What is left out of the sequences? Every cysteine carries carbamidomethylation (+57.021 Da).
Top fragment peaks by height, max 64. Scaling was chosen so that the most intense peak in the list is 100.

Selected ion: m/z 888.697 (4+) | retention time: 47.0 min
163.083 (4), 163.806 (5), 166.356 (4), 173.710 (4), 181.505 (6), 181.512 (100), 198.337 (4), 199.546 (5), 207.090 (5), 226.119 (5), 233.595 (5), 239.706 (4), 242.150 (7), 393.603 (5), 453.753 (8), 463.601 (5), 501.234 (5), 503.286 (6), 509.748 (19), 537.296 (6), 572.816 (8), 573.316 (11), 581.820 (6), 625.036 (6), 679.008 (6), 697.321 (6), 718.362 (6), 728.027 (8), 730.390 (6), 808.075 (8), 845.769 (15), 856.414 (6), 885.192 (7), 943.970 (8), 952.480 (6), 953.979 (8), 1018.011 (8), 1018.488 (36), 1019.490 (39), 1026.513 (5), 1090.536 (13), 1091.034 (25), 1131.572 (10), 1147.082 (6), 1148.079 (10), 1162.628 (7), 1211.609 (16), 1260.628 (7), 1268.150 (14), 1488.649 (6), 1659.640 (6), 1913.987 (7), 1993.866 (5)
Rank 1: LREHALGGAVSAPAEVEDTFELQLPQLDEMTGK
Confidence: tentative, 60%
Also possible: something else (tentative, 40%)
Observed mass: 3550.759 Da
Ions assigned:
mz,ion
1018.488,y9
509.748,y9++
1131.572,y10
1162.628,b12
581.820,b12++
730.390,b15++
952.480,b19++
1090.536,b21++
1147.082,b22++
501.234,y9-NH3++
537.296,b11-H2O++
572.816,b12-H2O++
943.970,b19-NH3++
242.150,ALG internal
573.316,b12-H2O++ isotope
1019.490,y9 isotope
1091.034,b21++ isotope

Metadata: The analysed material came from Chlamydomonas reinhardtii. Conditions of this sample: strain: CC-4422 (dhc1b-3, mt+); genotype: dhc1b-3 temperature-sensitive dynein-2 heavy chain mutant; material: cilia; treatment: 34 °C for 10 hours, in situ DSSO cross-linking; medium: Tris-acetate-phosphate (TAP); extract: DSSO cross-linked peptides, size exclusion chromatography fraction; fraction: SEC A4. Digested with trypsin. The peptides were measured on Orbitrap Eclipse.